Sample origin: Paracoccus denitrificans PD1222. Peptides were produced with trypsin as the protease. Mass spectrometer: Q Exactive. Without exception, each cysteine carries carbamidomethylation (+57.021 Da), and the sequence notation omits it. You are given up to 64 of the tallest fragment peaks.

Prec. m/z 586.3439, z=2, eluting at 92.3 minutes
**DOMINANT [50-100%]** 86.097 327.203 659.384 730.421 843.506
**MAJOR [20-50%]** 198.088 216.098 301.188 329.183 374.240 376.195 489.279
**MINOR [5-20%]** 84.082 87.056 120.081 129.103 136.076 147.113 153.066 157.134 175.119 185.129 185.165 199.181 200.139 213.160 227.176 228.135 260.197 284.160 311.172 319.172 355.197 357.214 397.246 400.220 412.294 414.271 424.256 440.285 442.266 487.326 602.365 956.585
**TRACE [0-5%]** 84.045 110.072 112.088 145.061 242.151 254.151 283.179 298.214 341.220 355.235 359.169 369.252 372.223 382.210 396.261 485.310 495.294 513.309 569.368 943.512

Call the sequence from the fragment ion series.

Precursor: m/z 586.3439; charge: 2+; neutral mass: 1170.673 Da.

y ions, from the C-terminus, starting at water plus a proton (19.018):
y1 175.119: +156.101 = R
y3 319.172: +144.053 = perhaps G + S (order unknown)
y4 376.195: +57.023 = G
y5 489.279: +113.084 = L/I
y6 602.365: +113.086 = L/I
y7 659.384: +57.019 = G
y8 730.421: +71.037 = A
y9 843.506: +113.085 = L/I
y10 956.585: +113.079 = L/I
Difference between MH+ and the last y ion: 215.10 = perhaps N + T, or Q + S (order unknown)

b ladder, read from the N-terminal end, beginning with a proton (1.007):
b2 145.061: +144.054 = perhaps G + S (order unknown)
b3 216.098: +71.037 = A
b4 329.183: +113.085 = L/I
b5 442.266: +113.083 = L/I
b6 513.309: +71.043 = A

So far the sequence reads [gap 144.054]ALLAGLLG[gap 144.053]R, with masses in place of the unread parts. Any L could be I.

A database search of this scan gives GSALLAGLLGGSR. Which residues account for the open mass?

The gap of 144.054 is GS, calculated 144.053.
The gap of 144.053 is GS, calculated 144.053.
Calculated mass 1170.672 Da; observed 1170.673 Da.

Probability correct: 0.99
Fragment matches:
86.097	immonium L/I
112.088	immonium R-NH3
145.061	b2
157.134	int. AL-CO
175.119	y1
185.129	int. AL
198.088	b3-H2O
199.181	int. LL-CO
216.098	b3
227.176	int. LL
228.135	int. LGG
242.151	int. LAG
298.214	int. ALL
301.188	a4
311.172	b4-H2O
319.172	y3
329.183	b4
341.220	int. GLLG
355.235	int. LLAG
359.169	y4-NH3
369.252	int. ALLA
376.195	y4
414.271	a5
424.256	b5-H2O
442.266	b5
485.310	a6
489.279	y5
495.294	b6-H2O
513.309	b6
602.365	y6
659.384	y7
730.421	y8
843.506	y9
956.585	y10